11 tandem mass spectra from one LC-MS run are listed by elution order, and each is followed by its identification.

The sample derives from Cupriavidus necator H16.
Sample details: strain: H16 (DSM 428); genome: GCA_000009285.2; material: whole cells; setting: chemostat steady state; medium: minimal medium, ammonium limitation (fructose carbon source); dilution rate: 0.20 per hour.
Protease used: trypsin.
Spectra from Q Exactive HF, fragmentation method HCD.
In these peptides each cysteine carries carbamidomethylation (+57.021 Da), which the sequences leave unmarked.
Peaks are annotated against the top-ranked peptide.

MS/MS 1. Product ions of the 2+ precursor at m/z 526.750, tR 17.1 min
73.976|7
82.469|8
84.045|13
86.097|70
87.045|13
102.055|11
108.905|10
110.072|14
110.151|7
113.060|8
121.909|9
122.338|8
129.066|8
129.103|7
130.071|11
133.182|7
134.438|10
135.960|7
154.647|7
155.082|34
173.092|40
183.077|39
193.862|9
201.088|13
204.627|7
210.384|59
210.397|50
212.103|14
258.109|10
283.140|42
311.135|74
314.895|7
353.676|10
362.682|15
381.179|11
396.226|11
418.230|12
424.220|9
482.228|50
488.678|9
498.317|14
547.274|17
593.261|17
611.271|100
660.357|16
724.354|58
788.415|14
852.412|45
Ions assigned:
381.179 y3 +M[Oxidation]SK
482.228 y4 +T
611.271 y5 +E
724.354 y6 +L
362.682 y6²⁺
852.412 y8 +GA
201.088 b2 +EA
258.109 b3 +G
129.103 y1-H2O
418.230 y4-CH4SO
547.274 y5-CH4SO
593.261 y5-H2O
660.357 y6-CH4SO
353.676 y6-H2O²⁺
788.415 y8-CH4SO
183.077 b2-H2O
311.135 b4-H2O
424.220 b5-H2O
102.055 a1
173.092 a2
129.066 internal AG
84.045 immonium E-H2O
86.097 immonium L/I
Candidate peptides: {"EAGALETM[Oxidation]SK": "99%"}
From protein: Small ribosomal subunit protein uS2 (rpsB, Q0KA16); Organism: Cupriavidus necator

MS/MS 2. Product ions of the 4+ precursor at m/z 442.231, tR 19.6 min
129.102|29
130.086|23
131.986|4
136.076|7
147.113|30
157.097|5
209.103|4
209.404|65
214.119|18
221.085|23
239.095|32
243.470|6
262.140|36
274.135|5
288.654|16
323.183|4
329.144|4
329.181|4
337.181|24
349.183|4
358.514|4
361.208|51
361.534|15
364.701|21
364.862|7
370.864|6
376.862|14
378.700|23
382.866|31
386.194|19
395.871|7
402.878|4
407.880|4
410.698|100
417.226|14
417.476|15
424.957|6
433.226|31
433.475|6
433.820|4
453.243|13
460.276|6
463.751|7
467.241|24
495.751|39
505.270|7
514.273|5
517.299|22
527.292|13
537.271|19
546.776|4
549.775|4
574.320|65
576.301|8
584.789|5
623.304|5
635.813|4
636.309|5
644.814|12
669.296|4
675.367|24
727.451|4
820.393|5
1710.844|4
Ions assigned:
147.113 y1 +K
262.140 y2 +D
361.208 y3 +V
460.276 y4 +V
517.299 y5 +G
574.320 y6 +G
675.367 y7 +T
417.226 y9²⁺ +GT
209.103 b2 +HA
576.301 b5 +RPN
288.654 b5²⁺
337.181 b6²⁺ +P
820.393 b7 +M[Oxidation]
410.698 b7²⁺
274.135 b7³⁺
467.241 b8²⁺ +L
495.751 b9²⁺ +G
129.102 y1-H2O
130.086 y1-NH3
329.181 y7-H2O²⁺
537.271 b10-H2O²⁺
644.814 b13-H2O²⁺
157.097 internal GV
214.119 internal GGV
Candidate peptides: {"HARPNPM[Oxidation]LGTTGGVVDK": "99%"}
From protein: Large ribosomal subunit protein uL24 (rplX, Q0K630); Organism: Cupriavidus necator

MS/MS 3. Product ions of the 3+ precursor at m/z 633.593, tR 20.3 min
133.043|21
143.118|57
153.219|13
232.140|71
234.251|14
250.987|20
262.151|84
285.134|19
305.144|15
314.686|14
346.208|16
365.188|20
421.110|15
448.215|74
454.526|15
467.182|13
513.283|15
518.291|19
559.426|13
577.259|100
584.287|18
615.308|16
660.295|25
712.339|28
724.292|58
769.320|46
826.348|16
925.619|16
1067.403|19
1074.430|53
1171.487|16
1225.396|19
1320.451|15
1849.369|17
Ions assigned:
232.140 y2 +GR
448.215 y4 +TD
577.259 y5 +E
724.292 y6 +M[Oxidation]
584.287 b5
712.339 b7 +GA
1074.430 b10 +CSD
660.295 y6-CH4SO
143.118 a2
285.134 internal FH
133.043 immonium C(cam)
Candidate peptides: {"AVFHEGACSDTM[Oxidation]ETDGR": "90%"}
From protein: ADP-L-glycero-D-manno-heptose-6-epimerase (hldD, Q0KDH0); Organism: Cupriavidus necator

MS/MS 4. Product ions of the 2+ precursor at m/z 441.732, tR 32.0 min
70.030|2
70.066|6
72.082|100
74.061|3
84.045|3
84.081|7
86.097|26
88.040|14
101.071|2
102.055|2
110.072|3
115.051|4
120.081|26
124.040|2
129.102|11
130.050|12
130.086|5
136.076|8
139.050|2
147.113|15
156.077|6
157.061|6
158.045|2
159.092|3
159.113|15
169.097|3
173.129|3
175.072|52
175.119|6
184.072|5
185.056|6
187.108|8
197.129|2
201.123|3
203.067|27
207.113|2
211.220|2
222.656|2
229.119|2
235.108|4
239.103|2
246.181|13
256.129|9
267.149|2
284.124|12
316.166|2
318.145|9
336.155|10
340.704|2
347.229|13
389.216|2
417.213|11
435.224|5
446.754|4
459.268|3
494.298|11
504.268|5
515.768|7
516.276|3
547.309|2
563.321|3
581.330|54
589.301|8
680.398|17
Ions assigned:
147.113 y1 +K
246.181 y2 +V
347.229 y3 +T
494.298 y4 +F
581.330 y5 +S
680.398 y6 +V
340.704 y6²⁺
203.067 b2 +DS
129.102 y1-H2O
130.086 y1-NH3
563.321 y5-H2O
185.056 b2-H2O
284.124 b3-H2O
88.040 a1
175.072 a2
159.113 internal SV-CO
169.097 internal SV-H2O
173.129 internal TV-CO
187.108 internal SV
201.123 internal TV
207.113 internal SF-CO
235.108 internal SF
318.145 internal SFT-H2O
336.155 internal SFT
435.224 internal VSFT
72.082 immonium V
74.061 immonium T
84.081 immonium K-NH3
120.081 immonium F
Candidate peptides: {"DSVSFTVK": "99%"}
From protein: ParB/RepB/Spo0J family partition protein (parB, Q7WWW7); Organism: Cupriavidus necator

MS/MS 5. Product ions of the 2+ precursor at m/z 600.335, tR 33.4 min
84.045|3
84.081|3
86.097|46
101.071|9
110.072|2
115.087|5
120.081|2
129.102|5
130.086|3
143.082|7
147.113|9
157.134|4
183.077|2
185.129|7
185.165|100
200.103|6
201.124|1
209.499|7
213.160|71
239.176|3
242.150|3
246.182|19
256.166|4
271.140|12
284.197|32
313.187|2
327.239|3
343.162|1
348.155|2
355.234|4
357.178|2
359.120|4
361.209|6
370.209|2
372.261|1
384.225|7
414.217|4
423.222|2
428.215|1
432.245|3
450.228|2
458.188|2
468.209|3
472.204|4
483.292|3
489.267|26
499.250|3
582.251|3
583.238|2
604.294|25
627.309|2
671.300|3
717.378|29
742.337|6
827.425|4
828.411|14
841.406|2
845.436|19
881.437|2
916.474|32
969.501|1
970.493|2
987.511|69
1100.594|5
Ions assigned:
147.113 y1 +K
246.182 y2 +V
361.209 y3 +D
432.245 y4 +A
489.267 y5 +G
604.294 y6 +D
717.378 y7 +L
845.436 y8 +Q
423.222 y8²⁺
916.474 y9 +A
987.511 y10 +A
1100.594 y11 +L
213.160 b2 +VL
284.197 b3 +A
355.234 b4 +A
483.292 b5 +Q
129.102 y1-H2O
130.086 y1-NH3
827.425 y8-H2O
828.411 y8-NH3
414.217 y8-H2O²⁺
450.228 y9-NH3²⁺
969.501 y10-H2O
970.493 y10-NH3
185.165 a2
327.239 a4
115.087 internal AA-CO
143.082 internal AA
157.134 internal LA-CO
185.129 internal LA
200.103 internal AQ
242.150 internal QL
256.166 internal LAA
271.140 internal AAQ
313.187 internal AQL
343.162 internal GADV
357.178 internal QLD
359.120 internal DGAD
384.225 internal LAAQ
428.215 internal AQLD
84.045 immonium Q-NH3
84.081 immonium K-NH3
86.097 immonium L/I
101.071 immonium Q
Candidate peptides: {"VLAAQLDGADVK": "99%"}
From protein: Alanine--tRNA ligase (alaS, Q0K823); Organism: Cupriavidus necator

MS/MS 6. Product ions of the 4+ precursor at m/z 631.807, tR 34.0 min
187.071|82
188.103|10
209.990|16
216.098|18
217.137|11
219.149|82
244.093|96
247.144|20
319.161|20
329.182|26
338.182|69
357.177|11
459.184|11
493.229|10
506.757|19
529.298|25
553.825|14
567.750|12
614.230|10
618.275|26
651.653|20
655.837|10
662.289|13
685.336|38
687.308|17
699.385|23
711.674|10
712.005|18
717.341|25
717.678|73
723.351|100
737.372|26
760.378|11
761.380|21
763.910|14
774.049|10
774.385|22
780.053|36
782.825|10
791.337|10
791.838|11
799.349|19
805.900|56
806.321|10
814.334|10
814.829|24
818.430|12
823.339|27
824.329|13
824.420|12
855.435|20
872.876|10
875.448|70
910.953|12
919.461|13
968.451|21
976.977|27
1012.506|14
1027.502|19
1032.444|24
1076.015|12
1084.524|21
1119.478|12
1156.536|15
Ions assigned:
319.161 y3 +GDK
529.298 y5 +PL
818.430 y8 +TST
875.448 y9 +G
1012.506 y10 +H
506.757 y10²⁺
655.837 y13²⁺ +LNA
737.372 y14²⁺ +Y
805.900 y15²⁺ +H
855.435 y16²⁺ +V
919.461 y17²⁺ +Q
976.977 y18²⁺ +D
651.653 y18³⁺
1027.502 y19²⁺ +T
685.336 y19³⁺
1084.524 y20²⁺ +N
723.351 y20³⁺
780.053 y22³⁺ +GI
187.071 b2 +DA
244.093 b3 +G
357.177 b4 +I
910.953 y17-NH3²⁺
1076.015 y20-NH3²⁺
216.098 a3
329.182 a4
459.184 internal NTDQ
Candidate peptides: {"DAGINTDQVHYLNAHGTSTPLGDK": "99%"}
From protein: 3-oxoacyl-[acyl-carrier-protein] synthase 2 (fabF, Q0K8M3); Organism: Cupriavidus necator

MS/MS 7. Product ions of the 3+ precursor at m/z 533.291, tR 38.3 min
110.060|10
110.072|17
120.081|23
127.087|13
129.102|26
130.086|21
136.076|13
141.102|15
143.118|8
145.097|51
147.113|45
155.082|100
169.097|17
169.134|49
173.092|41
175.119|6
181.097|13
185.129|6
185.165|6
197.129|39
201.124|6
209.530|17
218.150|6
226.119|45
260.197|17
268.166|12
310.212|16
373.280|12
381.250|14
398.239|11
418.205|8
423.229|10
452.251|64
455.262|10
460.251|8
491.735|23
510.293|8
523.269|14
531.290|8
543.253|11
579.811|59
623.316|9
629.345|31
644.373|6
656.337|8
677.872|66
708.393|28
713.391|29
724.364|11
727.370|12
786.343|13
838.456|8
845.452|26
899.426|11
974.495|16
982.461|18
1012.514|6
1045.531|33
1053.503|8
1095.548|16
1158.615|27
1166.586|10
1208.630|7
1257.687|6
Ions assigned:
147.113 y1 +K
260.197 y2 +I
373.280 y3 +I
708.393 y6 +GYD
845.452 y7 +H
423.229 y7²⁺
974.495 y8 +E
1045.531 y9 +A
523.269 y9²⁺
1158.615 y10 +L
579.811 y10²⁺
1257.687 y11 +V
629.345 y11²⁺
677.872 y12²⁺ +P
452.251 y12³⁺
713.391 y13²⁺ +A
173.092 b2 +AT
129.102 y1-H2O
130.086 y1-NH3
155.082 b2-H2O
226.119 b3-H2O
145.097 a2
141.102 internal AP-CO
169.097 internal AP
169.134 internal PV-CO
185.129 internal LA
197.129 internal PV
268.166 internal APV
310.212 internal PVL
381.250 internal APVL
510.293 internal PVLAE
110.072 immonium H
136.076 immonium Y
Candidate peptides: {"ATAPVLAEHGYDIIK": "99%"}
From protein: Flavohemoprotein (hmp, P39662); Organism: Cupriavidus necator
Probable co-eluting peptide: REGAELAFTYVGER, charge 3, m/z 533.27; its peaks: y1 175.119, y4 460.251, b5 543.253, y5 623.316, b6 656.337, y6 724.364, b7 727.370

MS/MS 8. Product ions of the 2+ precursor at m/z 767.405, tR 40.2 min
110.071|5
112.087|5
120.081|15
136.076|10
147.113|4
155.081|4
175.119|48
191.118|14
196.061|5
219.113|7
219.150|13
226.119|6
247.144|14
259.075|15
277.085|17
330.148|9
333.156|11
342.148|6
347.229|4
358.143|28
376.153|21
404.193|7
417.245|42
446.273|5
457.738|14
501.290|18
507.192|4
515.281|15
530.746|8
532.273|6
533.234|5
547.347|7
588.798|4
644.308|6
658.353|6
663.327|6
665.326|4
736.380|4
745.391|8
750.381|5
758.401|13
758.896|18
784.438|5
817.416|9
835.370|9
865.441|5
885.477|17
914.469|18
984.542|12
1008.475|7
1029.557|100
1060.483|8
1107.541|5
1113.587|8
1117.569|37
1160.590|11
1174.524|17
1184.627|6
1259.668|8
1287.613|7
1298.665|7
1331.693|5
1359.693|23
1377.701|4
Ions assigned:
175.119 y1 +R
417.245 y3 +IE
532.273 y4 +D
501.290 y8²⁺
658.353 y11²⁺ +NAE
219.113 b2 +AF
333.156 b3 +N
404.193 b4 +A
533.234 b5 +E
1117.569 b10
1359.693 b12 +IE
784.438 y6-NH3
885.477 y7-NH3
1113.587 y9-NH3
1184.627 y10-NH3
1298.665 y11-NH3
191.118 a2
1331.693 a12
758.401 prec-H2O²⁺
758.896 prec-NH3²⁺
112.087 immonium R-NH3
120.081 immonium F
Candidate peptides: {"AFNAEVTLRDIER": "99%"}
From protein: Large ribosomal subunit protein uL15 (rplO, Q0K638); Organism: Cupriavidus necator
Probable co-eluting peptide: EM[Oxidation]VMPGDNVSITVK, charge 2, m/z 768.38; its peaks: y1 147.113, b2 277.085, y3 347.229, b3 376.153, b4 507.192, y5 547.347, y10 1029.557, y12 1259.668

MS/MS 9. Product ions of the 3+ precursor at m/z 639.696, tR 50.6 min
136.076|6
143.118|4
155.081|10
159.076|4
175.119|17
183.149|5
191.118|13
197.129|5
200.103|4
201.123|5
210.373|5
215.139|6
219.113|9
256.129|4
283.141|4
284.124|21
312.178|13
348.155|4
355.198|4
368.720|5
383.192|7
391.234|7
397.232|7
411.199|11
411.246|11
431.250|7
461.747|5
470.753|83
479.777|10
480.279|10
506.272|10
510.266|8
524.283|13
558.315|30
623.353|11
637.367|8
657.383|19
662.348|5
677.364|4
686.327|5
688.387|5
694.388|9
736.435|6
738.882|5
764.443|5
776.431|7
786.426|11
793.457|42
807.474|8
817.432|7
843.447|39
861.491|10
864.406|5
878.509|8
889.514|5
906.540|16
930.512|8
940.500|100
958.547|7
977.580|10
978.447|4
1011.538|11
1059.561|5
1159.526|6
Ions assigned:
175.119 y1 +R
312.178 y2 +H
411.246 y3 +V
558.315 y4 +F
657.383 y5 +V
786.426 y6 +E
843.447 y7 +G
940.500 y8 +P
470.753 y8²⁺
1011.538 y9 +A
506.272 y9²⁺
197.129 b2 +VP
510.266 b5 +ANQ
623.353 b6 +I
736.435 b7 +L
793.457 b8 +G
906.540 b9 +L
977.580 b10 +A
461.747 y8-H2O²⁺
776.431 b8-NH3
889.514 b9-NH3
155.081 internal PG
283.141 internal PAN
284.124 internal PGE
383.192 internal PGEV
411.199 internal PANQ
524.283 internal PANQI
637.367 internal PANQIL
Candidate peptides: {"VPANQILGLAPGEVFVHR": "95%"}
From protein: Carbonic anhydrase 2 (can, Q0KFA0); Organism: Cupriavidus necator

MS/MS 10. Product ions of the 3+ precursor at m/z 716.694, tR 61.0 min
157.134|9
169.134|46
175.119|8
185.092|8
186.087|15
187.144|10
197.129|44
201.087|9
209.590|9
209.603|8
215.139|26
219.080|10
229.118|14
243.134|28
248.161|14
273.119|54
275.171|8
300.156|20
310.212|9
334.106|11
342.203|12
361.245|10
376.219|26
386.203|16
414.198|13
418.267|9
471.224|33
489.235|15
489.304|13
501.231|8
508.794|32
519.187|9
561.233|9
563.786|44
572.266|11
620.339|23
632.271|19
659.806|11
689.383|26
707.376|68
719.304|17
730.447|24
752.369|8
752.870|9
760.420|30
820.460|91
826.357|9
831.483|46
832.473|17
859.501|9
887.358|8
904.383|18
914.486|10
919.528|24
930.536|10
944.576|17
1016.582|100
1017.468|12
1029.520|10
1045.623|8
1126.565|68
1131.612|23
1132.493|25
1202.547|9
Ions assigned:
275.171 y2 +QK
376.219 y3 +T
489.304 y4 +L
620.339 y5 +M
707.376 y6 +S
820.460 y7 +I
919.528 y8 +V
1016.582 y9 +P
508.794 y9²⁺
1131.612 y10 +D
273.119 b3 +SGQ
386.203 b4 +I
501.231 b5 +D
572.266 b6 +A
719.304 b7 +M[Oxidation]
904.383 b9 +AN
1017.468 b10 +L
1132.493 b11 +D
887.358 b9-NH3
169.134 internal PV-CO
186.087 internal GQ
187.144 internal LT-CO
197.129 internal PV
215.139 internal LT
219.080 internal AM[Oxidation]
229.118 internal ID
300.156 internal IDA
310.212 internal PVI
334.106 internal DAM[Oxidation]
414.198 internal GQID
Candidate peptides: {"SGQIDAM[Oxidation]ANLDPVISMLTQK": "99%"}
From protein: ABC-type transporter, periplasmic component (H16_A2383, Q0K943); Organism: Cupriavidus necator

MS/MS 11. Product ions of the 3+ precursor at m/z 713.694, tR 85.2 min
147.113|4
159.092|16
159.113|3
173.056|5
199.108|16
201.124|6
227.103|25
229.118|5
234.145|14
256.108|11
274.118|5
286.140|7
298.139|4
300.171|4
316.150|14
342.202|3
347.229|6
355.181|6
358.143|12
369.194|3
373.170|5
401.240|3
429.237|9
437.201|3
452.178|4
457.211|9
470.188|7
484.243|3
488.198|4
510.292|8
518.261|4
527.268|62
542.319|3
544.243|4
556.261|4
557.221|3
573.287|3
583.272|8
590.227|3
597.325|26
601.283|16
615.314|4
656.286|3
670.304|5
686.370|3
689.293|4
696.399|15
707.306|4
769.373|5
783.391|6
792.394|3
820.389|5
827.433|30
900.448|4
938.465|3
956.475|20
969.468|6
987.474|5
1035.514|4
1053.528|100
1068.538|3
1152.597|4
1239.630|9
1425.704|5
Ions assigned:
147.113 y1 +K
234.145 y2 +S
347.229 y3 +L
510.292 y4 +Y
597.325 y5 +S
696.399 y6 +V
827.433 y7 +M
956.475 y8 +E
1053.528 y9 +P
527.268 y9²⁺
1152.597 y10 +V
1239.630 y11 +S
1425.704 y12 +W
173.056 b2 +GD
286.140 b3 +L
373.170 b4 +S
488.198 b5 +D
601.283 b6 +L
900.448 b8 +IW
987.474 b9 +S
938.465 y8-H2O
1035.514 y9-H2O
518.261 y9-H2O²⁺
470.188 b5-H2O
583.272 b6-H2O
969.468 b9-H2O
1068.538 b10-H2O
573.287 a6
199.108 internal PE-CO
201.124 internal LS
227.103 internal PE
229.118 internal DL
256.108 internal WS-H2O
274.118 internal WS
298.139 internal DLS-H2O
300.171 internal IW
316.150 internal DLS
342.202 internal DLI
358.143 internal PEM
429.237 internal LSDL
457.211 internal VPEM
544.243 internal PEMVS
707.306 internal PEMVSY
159.092 immonium W
Candidate peptides: {"GDLSDLIWSVPEMVSYLSK": "99%"}
From protein: FAA hydrolase family protein (H16_A0361, Q0KEQ9); Organism: Cupriavidus necator